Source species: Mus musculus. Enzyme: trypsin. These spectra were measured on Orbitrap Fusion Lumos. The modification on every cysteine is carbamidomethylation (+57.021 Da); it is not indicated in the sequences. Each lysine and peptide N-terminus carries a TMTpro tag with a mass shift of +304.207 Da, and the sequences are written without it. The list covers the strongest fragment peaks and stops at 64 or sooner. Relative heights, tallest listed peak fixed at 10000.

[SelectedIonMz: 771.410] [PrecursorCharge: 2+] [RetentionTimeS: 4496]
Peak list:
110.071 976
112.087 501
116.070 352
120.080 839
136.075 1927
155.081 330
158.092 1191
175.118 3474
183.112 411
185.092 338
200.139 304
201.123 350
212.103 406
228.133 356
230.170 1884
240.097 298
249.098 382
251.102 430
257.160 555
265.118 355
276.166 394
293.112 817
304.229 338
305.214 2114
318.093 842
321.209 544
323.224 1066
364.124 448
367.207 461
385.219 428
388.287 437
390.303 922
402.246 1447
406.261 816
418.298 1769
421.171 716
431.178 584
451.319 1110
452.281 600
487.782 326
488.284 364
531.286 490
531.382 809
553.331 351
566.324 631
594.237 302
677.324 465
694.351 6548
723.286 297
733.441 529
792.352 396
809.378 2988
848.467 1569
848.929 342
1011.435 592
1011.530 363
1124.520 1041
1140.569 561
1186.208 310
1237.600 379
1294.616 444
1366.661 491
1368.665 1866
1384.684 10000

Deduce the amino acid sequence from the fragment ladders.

Precursor at m/z 771.410 and 2+, hence neutral mass 1540.805 Da.

The y ions, taken from the C-terminus, build up from water plus a proton (19.018):
y1 175.118: +156.100 = R
y3 402.246: +227.128 = a gap that could be A + R, or L/I + N, or Q + V
y4 531.286: +129.040 = E
y5 694.351: +163.065 = Y
y6 809.378: +115.027 = D
y8 1011.435: +202.057 = a gap that could be D + S
y9 1124.520: +113.085 = L/I
What remains between the final y ion and the whole peptide (MH+)? 417.29 = L/I with the terminal +304.21

From a start of one proton (1.007), the b ions read from the N-terminal end:
b1 418.298: +417.291 = L/I with the terminal +304.21
b2 531.382: +113.084 = L/I
b4 733.441: +202.059 = a gap that could be A + M, or D + S
b5 848.467: +115.026 = D
b6 1011.530: +163.063 = Y
b7 1140.569: +129.039 = E
How far from the last b ion to MH+ minus water? 383.23 = an unresolved gap

The steps fix LL[202.059 Da]DYE[227.128 Da]R, where a mass stands for residues that they leave open. Mass does not tell L from I, so L stands for either.

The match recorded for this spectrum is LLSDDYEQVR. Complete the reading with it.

Gap 202.059 -> SD (202.059)
Gap 227.128 -> QV (227.127)
Calculated mass 1540.806 Da; observed 1540.805 Da.

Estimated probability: 0.99
Peak identities:
* 694.351 = y5
* 175.118 = y1
* 809.378 = y6
* 305.214 = whole tag
* 136.075 = imm(Y)
* 418.298 = b1
* 848.467 = b5
* 402.246 = y3
* 158.092 = y1-NH3
* 1124.520 = y9
* 390.303 = a1
* 318.093 = int(SDD)
* 293.112 = int(YE)
* 531.382 = b2
* 421.171 = int(YEQ)
* 1011.435 = y8
* 431.178 = int(LSDD)
* 1140.569 = b7
* 257.160 = y2-NH3
* 733.441 = b4
* 112.087 = imm(R-NH3)
* 531.286 = y4
* 677.324 = y5-NH3
* 385.219 = y3-NH3
* 183.112 = int(LS-H2O)
* 792.352 = y6-NH3
* 1011.530 = b6
* 228.133 = int(QV)
* 265.118 = int(YE-CO)
* 201.123 = int(LS)
* 200.139 = int(QV-CO)